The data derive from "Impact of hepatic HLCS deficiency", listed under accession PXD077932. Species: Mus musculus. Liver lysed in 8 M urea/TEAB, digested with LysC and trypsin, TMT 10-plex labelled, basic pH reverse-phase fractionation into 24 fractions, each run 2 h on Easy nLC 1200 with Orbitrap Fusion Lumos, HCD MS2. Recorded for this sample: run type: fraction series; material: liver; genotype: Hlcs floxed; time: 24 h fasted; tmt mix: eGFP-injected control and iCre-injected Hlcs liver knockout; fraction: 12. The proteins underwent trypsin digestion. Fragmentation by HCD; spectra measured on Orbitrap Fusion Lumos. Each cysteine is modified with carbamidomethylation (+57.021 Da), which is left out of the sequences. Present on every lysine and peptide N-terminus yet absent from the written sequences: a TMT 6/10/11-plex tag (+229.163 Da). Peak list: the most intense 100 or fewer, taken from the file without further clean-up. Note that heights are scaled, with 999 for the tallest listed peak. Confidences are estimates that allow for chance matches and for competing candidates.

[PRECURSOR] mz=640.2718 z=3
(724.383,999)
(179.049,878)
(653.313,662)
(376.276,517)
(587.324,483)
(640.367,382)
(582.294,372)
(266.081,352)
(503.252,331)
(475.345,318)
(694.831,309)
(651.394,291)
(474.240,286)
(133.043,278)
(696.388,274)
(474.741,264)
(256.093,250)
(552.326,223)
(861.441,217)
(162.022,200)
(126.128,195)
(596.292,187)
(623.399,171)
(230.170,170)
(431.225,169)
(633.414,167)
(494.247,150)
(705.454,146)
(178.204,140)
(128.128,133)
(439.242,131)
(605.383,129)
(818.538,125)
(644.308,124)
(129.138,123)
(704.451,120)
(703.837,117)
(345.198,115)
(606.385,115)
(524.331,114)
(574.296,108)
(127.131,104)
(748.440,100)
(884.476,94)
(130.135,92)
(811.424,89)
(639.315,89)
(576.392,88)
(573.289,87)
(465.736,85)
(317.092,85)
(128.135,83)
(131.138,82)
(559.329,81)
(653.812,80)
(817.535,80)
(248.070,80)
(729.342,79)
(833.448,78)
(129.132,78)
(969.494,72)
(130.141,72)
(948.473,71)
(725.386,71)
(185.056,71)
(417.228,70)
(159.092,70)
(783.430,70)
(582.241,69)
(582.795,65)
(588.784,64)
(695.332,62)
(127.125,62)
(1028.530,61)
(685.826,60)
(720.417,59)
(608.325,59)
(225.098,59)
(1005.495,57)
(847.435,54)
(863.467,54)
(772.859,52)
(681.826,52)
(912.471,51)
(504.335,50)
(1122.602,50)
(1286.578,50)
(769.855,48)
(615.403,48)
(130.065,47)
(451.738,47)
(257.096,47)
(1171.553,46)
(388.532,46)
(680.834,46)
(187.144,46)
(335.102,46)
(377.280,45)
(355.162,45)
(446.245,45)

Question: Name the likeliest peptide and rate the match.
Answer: DELHHSGWNTCSSC (0.99)

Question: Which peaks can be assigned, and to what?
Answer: 179.049 y1+, 266.081 y2+, 345.198 b1+, 474.240 b2+, 587.324 b3+, 724.383 b4+, 861.441 b5+, 431.225 b5++, 948.473 b6+, 1005.495 b7+, 503.252 b7++, 596.292 b8++, 653.313 b9++, 703.837 b10++, 248.070 y2-H2O+, 335.102 y3-H2O+, 465.736 b6-H2O++, 494.247 b7-H2O++, 644.308 b9-H2O++, 694.831 b10-H2O++, 446.245 a2+, 559.329 a3+, 696.388 a4+, 833.448 a5+, 225.098 int HS, 133.043 imm. C(cam), 159.092 imm. W, 230.170 intact tag, 126.128 tag reporter, 127.125 tag reporter, 127.131 tag reporter, 128.128 tag reporter, 128.135 tag reporter, 129.132 tag reporter, 129.138 tag reporter, 130.135 tag reporter, 130.141 tag reporter, 131.138 tag reporter, 653.812 b9++ isotope, 695.332 b10-H2O++ isotope, 725.386 b4+ isotope

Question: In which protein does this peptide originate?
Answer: Selenium-binding protein 2 (Selenbp2, Q63836), residues 70 to 83; number of other genes with the same peptide: 1.